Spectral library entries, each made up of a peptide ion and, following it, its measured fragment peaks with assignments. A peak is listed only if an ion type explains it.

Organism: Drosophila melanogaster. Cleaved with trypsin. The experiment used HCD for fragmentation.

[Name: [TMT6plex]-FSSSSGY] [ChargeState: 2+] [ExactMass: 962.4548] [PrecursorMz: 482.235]
m/z	интенсивность	отнесение
117.066	2.58	internal SG-28
120.081	3.31	F immonium
136.076	100.00	Y immonium
145.061	4.18	internal SG
182.081	75.44	y1
230.170	26.66	tag ion
239.103	23.55	y2
349.244	10.11	a1
377.239	25.54	b1
436.277	6.86	a2
446.261	10.34	b2-18
464.272	28.59	b2
523.309	12.09	a3
533.294	10.74	b3-18
551.304	27.56	b3
610.341	19.25	a4
620.326	13.16	b4-18
638.336	24.73	b4
697.373	19.42	a5
707.358	7.12	b5-18
725.368	12.01	b5
754.396	4.87	a6
764.378	2.62	b6-18
782.390	5.83	b6
END
How sure: 0.99

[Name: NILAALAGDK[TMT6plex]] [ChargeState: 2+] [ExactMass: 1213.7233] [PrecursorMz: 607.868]
m/z	интенсивность	отнесение
157.134	6.86	internal LA-28
185.129	18.82	internal LA
200.140	100.00	a2
228.135	57.23	b2
230.171	72.41	tag ion
256.166	15.20	internal LAA
341.219	20.64	b3
376.277	66.80	y1
395.230	6.58	b4-17
412.257	12.72	b4
483.294	7.04	b5
491.304	11.95	y2
531.299	6.67	y3-17
548.326	46.80	y3
619.363	47.02	y4
732.449	20.23	y5
803.488	20.30	y6
874.521	14.65	y7
987.610	5.73	y8
END
How sure: 0.99

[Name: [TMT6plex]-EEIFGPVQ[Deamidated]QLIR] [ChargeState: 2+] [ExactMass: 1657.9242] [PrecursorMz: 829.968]
m/z	интенсивность	отнесение
120.081	44.49	F immonium
158.093	14.77	y1-17
169.134	16.81	internal PV-28
175.119	81.61	y1
197.129	9.94	internal PV
205.098	9.11	internal FG
229.119	8.78	internal VQ[Deamidated]
230.171	100.00	tag ion
242.150	8.15	internal QL
258.109	9.41	internal Q[Deamidated]Q
271.177	17.76	y2-17
326.172	20.95	internal PVQ[Deamidated]
331.219	27.14	a1
359.214	39.37	b1
454.230	12.20	internal PVQ[Deamidated]Q
460.262	22.86	a2
488.257	89.96	b2
529.347	28.98	y4
573.346	18.75	a3
601.342	43.40	b3
658.389	8.25	y5
720.414	11.25	a4
748.411	42.00	b4
805.432	66.18	b5
854.513	18.28	y7
911.533	31.28	y8
973.559	11.08	a7
1001.551	22.09	b7
1058.603	51.47	y9
1130.598	29.68	b8
1171.684	33.51	y10
1258.651	20.47	b9
1300.728	35.93	y11
END
How sure: 0.99

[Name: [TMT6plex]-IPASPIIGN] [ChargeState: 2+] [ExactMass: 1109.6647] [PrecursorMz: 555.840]
m/z	интенсивность	отнесение
133.061	26.64	y1
143.118	6.80	internal IG-28
171.113	6.26	internal IG
173.056	41.04	y2-17
183.149	22.03	internal PI-28
185.092	4.51	internal SP
190.082	19.46	y2
211.145	6.72	internal PI
230.170	85.21	tag ion
256.129	11.49	internal PAS
315.259	39.23	a1
343.254	100.00	b1
353.182	5.65	internal PASP
440.307	4.24	b2
483.349	4.97	a3
511.344	25.88	b3
570.382	7.33	a4
580.366	49.39	b4-18
598.376	56.35	b4
780.519	7.82	a6
808.513	8.76	b6
END
How sure: 0.99